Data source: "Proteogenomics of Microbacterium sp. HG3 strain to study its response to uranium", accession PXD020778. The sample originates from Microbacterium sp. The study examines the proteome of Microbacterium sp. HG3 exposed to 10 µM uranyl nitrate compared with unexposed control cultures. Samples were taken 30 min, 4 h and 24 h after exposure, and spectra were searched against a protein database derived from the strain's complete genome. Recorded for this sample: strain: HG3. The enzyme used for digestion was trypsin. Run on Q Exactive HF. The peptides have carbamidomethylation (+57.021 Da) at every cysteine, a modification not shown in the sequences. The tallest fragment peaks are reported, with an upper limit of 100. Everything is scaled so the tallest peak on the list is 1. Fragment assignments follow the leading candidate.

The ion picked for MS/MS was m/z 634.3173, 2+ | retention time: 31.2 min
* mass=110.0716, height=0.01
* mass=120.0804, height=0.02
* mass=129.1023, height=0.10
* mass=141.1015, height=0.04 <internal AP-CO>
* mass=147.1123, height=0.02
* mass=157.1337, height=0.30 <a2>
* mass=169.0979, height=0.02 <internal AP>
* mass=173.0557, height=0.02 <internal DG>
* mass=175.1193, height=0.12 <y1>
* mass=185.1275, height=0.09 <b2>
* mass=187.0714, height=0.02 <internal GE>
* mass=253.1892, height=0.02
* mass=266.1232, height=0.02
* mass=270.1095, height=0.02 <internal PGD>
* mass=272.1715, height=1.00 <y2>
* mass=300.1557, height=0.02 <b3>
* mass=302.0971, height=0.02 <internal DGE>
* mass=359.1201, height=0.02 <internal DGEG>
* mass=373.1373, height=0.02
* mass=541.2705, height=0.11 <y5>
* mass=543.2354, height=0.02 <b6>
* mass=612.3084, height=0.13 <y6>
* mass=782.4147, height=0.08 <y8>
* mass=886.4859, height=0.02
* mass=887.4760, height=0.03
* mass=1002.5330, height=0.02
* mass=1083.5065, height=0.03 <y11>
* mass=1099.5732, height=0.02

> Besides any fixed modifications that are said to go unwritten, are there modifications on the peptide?
Nope.

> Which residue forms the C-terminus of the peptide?
Arginine, i.e. R.

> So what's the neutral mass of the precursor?
From (m/z − 1.00728) × 2 we get 1266.620 Da.

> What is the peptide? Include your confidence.
AIDGEGIAPGDPR
Confidence: 99%

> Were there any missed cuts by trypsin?
Zero missed sites.

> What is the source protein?
Alkanal monooxygenase (MLI01_01810, A0A4Y4B109, Microbacterium maritypicum), residues 153 to 165; it is shared, with other genes numbering 2.